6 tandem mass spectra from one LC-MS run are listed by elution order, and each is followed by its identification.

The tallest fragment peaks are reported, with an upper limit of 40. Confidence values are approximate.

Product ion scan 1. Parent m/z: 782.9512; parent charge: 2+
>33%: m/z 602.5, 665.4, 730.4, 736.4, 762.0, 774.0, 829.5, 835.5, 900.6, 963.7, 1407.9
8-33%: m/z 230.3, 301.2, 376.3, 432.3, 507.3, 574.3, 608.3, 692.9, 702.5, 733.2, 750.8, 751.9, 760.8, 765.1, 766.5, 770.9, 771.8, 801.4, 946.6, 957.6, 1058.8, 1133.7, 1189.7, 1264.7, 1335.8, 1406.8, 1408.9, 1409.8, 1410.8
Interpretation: (tmt)-AMK(ac)QVAGTMK(tmt) [99%]
Modified residues: a TMT 6/10/11-plex tag on the N-terminus, acetylation on K3 and a TMT 6/10/11-plex tag on K10
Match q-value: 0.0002
Protein's organism: Homo sapiens
Precursor neutral mass: 1563.888 Da
Identified fragments: 301.2 [b1], 376.3 [y1], 432.3 [b2], 507.3 [y2], 574.3 [a3], 602.5 [b3], 608.3 [y3], 665.4 [y4], 702.5 [a4], 730.4 [b4], 736.4 [y5], 774.0 [p-H2O(2+)], 829.5 [b5], 835.5 [y6], 900.6 [b6], 946.6 [y7-NH3], 957.6 [b7], 963.7 [y7], 1133.7 [y8], 1189.7 [b9], 1264.7 [y9]

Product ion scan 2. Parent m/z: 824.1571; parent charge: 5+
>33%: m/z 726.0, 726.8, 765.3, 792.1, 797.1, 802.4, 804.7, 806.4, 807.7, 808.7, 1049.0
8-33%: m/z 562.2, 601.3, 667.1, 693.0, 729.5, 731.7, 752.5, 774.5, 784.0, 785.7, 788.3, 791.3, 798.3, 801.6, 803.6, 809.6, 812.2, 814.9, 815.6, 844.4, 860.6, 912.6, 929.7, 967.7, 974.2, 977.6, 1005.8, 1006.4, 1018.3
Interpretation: (tmt)-EEIQDEEDDDDYVEEGEEEEEEEEGGLRGEK(tmt) [90%]
Modified residues: a TMT 6/10/11-plex tag on the N-terminus and a TMT 6/10/11-plex tag on K31
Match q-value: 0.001
Protein's organism: Homo sapiens
Precursor neutral mass: 4115.749 Da
Identified fragments: 562.2 [y3], 601.3 [b3], 667.1 [y10(2+) or b9(2+)], 729.5 [b4], 731.7 [y11(2+)], 765.3 [y18(3+)], 798.3 [y19(3+)], 844.4 [b5], 860.6 [y13(2+)], 967.7 [y23(3+)], 1018.3 [y16(2+)], 1049.0 [y25(3+)]

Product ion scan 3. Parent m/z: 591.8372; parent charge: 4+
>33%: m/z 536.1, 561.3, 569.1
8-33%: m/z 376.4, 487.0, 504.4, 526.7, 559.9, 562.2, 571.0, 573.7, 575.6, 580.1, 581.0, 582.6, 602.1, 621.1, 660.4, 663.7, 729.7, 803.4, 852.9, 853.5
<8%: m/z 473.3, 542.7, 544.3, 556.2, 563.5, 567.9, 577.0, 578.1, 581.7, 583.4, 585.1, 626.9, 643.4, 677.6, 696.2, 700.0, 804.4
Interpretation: (tmt)-RAQLAHYNFQFVVGQK(tmt) [90%]
Modified residues: a TMT 6/10/11-plex tag on the N-terminus and a TMT 6/10/11-plex tag on K16
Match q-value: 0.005
Protein's organism: Homo sapiens
Precursor neutral mass: 2363.320 Da
Identified fragments: 376.4 [y1], 504.4 [y2], 544.3 [y3-NH3], 561.3 [y3], 562.2 [y3+i], 569.1 [b12(3+)], 643.4 [y4-NH3], 660.4 [y4], 729.7 [y10(2+) or b10(2+)], 803.4 [b11(2+)], 852.9 [b12(2+)]

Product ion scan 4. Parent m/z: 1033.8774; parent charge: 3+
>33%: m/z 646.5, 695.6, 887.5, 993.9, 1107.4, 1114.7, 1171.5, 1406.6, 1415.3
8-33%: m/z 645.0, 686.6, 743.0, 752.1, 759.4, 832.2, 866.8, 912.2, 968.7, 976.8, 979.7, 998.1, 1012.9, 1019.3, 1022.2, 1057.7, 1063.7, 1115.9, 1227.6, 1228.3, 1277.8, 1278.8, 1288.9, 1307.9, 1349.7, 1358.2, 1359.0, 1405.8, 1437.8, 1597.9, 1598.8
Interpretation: (tmt)-K(tmt)LEFSPQTLC(cam)C(cam)YGK(ac)QLC(cam)TIPR [99%]
Modified residues: a TMT 6/10/11-plex tag on the N-terminus, a TMT 6/10/11-plex tag on K1, carbamidomethylation on C10, carbamidomethylation on C11, acetylation on K14 and carbamidomethylation on C17
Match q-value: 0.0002
Protein's organism: Homo sapiens
Precursor neutral mass: 3098.610 Da
Identified fragments: 645.0 [b7(2+)], 646.5 [y5], 695.6 [b8(2+)], 752.1 [b9(2+)], 759.4 [y6], 832.2 [b10(2+)], 887.5 [y7], 912.2 [b11(2+)], 976.8 [b4], 993.9 [b12(2+)], 1019.3 [y16(2+)], 1022.2 [b13(2+)], 1057.7 [y8], 1063.7 [b5], 1107.4 [b14(2+)], 1114.7 [y9], 1171.5 [b15(2+)], 1227.6 [b16(2+)], 1277.8 [y10], 1278.8 [y10+i], 1288.9 [b7], 1307.9 [b17(2+)], 1358.2 [b18(2+)], 1405.8 [b19-H2O(2+)], 1437.8 [y11], 1597.9 [y12], 1598.8 [y12+i]

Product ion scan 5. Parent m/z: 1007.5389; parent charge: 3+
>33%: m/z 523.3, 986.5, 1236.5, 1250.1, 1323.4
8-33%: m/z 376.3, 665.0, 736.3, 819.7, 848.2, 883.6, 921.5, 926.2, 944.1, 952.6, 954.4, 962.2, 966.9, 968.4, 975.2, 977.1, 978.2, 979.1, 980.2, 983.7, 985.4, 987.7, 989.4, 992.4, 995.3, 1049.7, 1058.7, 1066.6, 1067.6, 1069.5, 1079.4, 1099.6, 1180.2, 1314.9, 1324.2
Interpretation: (tmt)-QALNNLQSTFSGFGFINSENVFK(tmt) [90%]
Modified residues: a TMT 6/10/11-plex tag on the N-terminus and a TMT 6/10/11-plex tag on K23
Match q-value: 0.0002
Protein's organism: Homo sapiens
Precursor neutral mass: 3019.595 Da
Identified fragments: 376.3 [y1], 523.3 [y2], 819.7 [b13(2+)], 848.2 [b14(2+)], 883.6 [b6], 921.5 [b15(2+)], 952.6 [y6], 962.2 [y15(2+)], 978.2 [b16(2+)], 1066.6 [y7], 1067.6 [y7+i], 1069.5 [y17(2+) or b18-H2O(2+)], 1250.1 [b21(2+)], 1323.4 [b22(2+)]

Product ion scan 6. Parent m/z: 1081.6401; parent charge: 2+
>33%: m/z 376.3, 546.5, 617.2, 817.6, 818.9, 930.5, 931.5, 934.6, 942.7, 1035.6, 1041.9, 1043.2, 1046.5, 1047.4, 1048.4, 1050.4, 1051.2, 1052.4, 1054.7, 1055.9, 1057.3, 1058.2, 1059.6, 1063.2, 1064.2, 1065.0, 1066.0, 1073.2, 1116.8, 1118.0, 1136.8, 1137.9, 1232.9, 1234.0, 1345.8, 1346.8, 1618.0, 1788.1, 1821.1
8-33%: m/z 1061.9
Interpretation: (tmt)-IFNTNNLWISLAAVK(tmt) [90%]
Modified residues: a TMT 6/10/11-plex tag on the N-terminus and a TMT 6/10/11-plex tag on K15
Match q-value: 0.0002
Protein's organism: Homo sapiens
Precursor neutral mass: 2161.266 Da
Identified fragments: 376.3 [y1], 546.5 [y3], 617.2 [y4], 817.6 [y6], 930.5 [y7], 1046.5 [b7], 1047.4 [b7+i], 1116.8 [y8], 1345.8 [b9]

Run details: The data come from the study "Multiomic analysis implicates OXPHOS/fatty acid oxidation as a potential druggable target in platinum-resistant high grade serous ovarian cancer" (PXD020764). The sample comes from Homo sapiens. Paired high grade serous ovarian cancer cell lines taken from three patients before and after acquiring platinum resistance were treated with carboplatin (8 and 24 hours) or vehicle, in biological triplicate, and profiled by multiomics to find pathways linked to resistance. These runs are the acetylome of the cell lines, multiplexed as six TMT-10plex groups, each with a pooled bridge channel. Cell lysates digested, acetyl-lysine peptides enriched with an antibody, TMT-10plex labelled with a pooled bridge channel, analysed by LC-MS/MS on an Orbitrap Fusion. Recorded for this sample: material: cells; health: high grade serous ovarian cancer; extract: acetyl-lysine peptide enrichment (acetylome); multiplexed conditions: cell line pairs (platinum-sensitive and resistant), carboplatin 8 h, 24 h or vehicle, plus bridge channel. The enzyme used for digestion was trypsin. Spectra were recorded on Orbitrap Fusion using CID fragmentation. Fragments were measured at unit resolution, so match them within 0.5 m/z.